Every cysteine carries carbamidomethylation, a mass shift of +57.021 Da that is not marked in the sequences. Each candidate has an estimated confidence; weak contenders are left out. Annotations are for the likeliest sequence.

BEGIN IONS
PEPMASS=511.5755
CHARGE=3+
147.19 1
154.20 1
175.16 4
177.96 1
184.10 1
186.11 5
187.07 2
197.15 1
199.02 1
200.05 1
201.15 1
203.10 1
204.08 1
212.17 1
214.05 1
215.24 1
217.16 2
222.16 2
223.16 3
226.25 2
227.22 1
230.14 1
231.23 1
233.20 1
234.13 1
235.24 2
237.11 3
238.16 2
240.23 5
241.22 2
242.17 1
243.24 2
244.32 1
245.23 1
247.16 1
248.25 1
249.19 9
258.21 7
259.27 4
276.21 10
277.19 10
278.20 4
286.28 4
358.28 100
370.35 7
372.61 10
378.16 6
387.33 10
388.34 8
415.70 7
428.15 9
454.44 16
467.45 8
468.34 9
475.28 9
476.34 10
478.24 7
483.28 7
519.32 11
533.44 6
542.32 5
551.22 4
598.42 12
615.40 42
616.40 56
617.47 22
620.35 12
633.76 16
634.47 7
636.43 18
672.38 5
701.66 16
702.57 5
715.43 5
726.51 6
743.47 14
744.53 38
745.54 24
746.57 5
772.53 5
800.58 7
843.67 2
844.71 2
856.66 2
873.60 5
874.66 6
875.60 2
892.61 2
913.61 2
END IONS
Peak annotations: -
Peptide call: none found
Precursor neutral mass: 1531.705 Da

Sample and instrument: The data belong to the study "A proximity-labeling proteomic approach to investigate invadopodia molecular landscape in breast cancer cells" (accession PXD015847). Organism(s): Homo sapiens. Conditions of this sample: strain: MDA-MB-231; material: cells; extract: avidin pulldown of biotinylated proteins. The proteins had been digested by trypsin. Mass spectrometer used: LTQ Orbitrap Velos. Fragment masses are of low resolution, good to about 0.5 m/z.